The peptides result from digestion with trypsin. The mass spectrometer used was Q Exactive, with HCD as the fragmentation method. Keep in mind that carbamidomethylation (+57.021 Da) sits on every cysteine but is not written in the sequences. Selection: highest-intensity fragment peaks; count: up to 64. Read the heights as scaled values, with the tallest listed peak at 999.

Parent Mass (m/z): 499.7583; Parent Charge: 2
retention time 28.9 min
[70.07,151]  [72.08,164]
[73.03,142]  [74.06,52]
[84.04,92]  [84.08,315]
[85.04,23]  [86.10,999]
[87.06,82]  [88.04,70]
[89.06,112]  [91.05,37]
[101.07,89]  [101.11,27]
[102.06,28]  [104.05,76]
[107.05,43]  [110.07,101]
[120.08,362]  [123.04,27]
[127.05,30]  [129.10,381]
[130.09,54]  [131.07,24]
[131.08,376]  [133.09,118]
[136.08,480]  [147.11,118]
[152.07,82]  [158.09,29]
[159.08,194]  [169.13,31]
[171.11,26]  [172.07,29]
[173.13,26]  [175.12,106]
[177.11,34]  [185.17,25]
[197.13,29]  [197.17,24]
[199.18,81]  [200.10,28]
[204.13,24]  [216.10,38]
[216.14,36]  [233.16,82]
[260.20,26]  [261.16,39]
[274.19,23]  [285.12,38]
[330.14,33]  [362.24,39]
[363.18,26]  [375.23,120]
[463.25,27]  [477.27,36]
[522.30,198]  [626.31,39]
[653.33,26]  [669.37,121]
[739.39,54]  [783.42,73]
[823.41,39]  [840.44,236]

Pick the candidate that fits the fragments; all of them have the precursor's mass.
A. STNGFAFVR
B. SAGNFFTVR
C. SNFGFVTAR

B - SAGNFFTVR. Series b and y, matched ions: 2 for A, 10 for B and 1 for C.

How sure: 99%
Assigned peaks:
175.12  y1
274.19  y2
375.23  y3
522.30  y4
669.37  y5
783.42  y6
840.44  y7
159.08  b2
216.10  b3
330.14  b4
158.09  y1-NH3
823.41  y7-NH3
131.08  a2
72.08  imm V
74.06  imm T
87.06  imm N
120.08  imm F